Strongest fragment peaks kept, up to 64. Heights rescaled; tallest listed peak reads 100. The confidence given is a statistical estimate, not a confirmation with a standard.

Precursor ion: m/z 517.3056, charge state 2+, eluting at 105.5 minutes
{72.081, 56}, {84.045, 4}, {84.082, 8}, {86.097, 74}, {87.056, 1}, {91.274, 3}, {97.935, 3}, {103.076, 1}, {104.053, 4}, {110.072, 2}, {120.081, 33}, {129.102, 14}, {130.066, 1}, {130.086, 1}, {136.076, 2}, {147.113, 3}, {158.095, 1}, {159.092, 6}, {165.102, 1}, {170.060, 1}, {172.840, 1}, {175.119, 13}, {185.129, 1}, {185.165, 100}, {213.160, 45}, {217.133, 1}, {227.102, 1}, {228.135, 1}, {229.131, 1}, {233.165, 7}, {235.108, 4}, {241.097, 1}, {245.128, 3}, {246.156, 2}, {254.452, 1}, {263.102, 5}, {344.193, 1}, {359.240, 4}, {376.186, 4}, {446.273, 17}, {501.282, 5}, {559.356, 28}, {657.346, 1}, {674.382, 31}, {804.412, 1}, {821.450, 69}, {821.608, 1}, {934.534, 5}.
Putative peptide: VLFDLSLAR
How sure: 99%
Alternative assignments: nothing close
Error: -0.1 ppm; Share of listed intensity explained: 86%; Bond coverage: 8 of 8; Source protein: histidine--tRNA ligase (NEMVEDRAFT_v1g185216, A7S3F9); Observed mass: 1032.597 Da; Residues the ladder does not order: none
Interpreted peaks:
| m/z | ion |
|---|---|
| 72.081 | imm(V) |
| 86.097 | imm(L/I) |
| 120.081 | imm(F) |
| 158.095 | y1-NH3 |
| 175.119 | y1 |
| 185.129 | LA internal |
| 185.165 | a2 |
| 213.160 | b2 |
| 229.131 | y2-NH3 |
| 235.108 | FD-CO internal |
| 246.156 | y2 |
| 263.102 | FD internal |
| 359.240 | y3 |
| 376.186 | LFD internal |
| 446.273 | y4 |
| 559.356 | y5 |
| 674.382 | y6 |
| 821.450 | y7 |
| 934.534 | y8 |

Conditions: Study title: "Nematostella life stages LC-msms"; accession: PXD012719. Taxon: Nematostella vectensis. Enzyme used for proteolysis: trypsin. Acquired on Q Exactive with HCD.